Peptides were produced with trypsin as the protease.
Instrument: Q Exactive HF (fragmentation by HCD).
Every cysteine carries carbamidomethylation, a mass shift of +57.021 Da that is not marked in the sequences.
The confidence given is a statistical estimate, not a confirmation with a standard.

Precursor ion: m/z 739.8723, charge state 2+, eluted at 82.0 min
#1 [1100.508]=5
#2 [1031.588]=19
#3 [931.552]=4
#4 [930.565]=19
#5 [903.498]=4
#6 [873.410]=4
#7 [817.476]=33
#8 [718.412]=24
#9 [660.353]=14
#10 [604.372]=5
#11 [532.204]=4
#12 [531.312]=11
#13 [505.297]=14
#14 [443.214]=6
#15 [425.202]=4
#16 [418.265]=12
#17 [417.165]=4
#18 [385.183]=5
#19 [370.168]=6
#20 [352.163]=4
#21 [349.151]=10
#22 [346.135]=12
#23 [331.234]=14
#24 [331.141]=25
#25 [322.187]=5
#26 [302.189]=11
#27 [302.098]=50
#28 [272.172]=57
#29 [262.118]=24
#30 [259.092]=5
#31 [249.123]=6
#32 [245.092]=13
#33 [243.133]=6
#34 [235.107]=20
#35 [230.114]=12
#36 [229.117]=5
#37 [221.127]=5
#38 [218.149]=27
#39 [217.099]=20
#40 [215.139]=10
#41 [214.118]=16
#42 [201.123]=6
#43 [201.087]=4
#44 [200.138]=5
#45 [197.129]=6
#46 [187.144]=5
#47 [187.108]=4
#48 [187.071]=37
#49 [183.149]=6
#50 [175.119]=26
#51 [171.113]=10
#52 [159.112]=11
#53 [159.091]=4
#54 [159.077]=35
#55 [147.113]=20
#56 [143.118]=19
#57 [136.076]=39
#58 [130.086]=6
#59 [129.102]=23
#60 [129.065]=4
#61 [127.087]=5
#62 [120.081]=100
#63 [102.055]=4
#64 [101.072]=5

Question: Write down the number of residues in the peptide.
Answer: The peptide is 13 residues long.

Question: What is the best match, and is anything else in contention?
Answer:
  FNSVEEIEAEIAK - secure

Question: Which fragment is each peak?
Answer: 102.055 imm E, 120.081 imm F, 129.102 y1-H2O, 130.086 y1-NH3, 147.113 y1, 200.138 y2-H2O, 201.123 y2-NH3, 218.149 y2, 245.092 b2-NH3, 262.118 b2, 331.141 b3-H2O, 331.234 y3, 349.151 b3, 443.214 internal EIEA, 531.312 y5, 660.353 y6
Probable second peptide in the scan: DADFTLVNVSSIAK (2+, m/z 740.39): 187.071 b2, 302.098 b3, 418.265 y4, 505.297 y5, 718.412 y7, 817.476 y8, 930.565 y9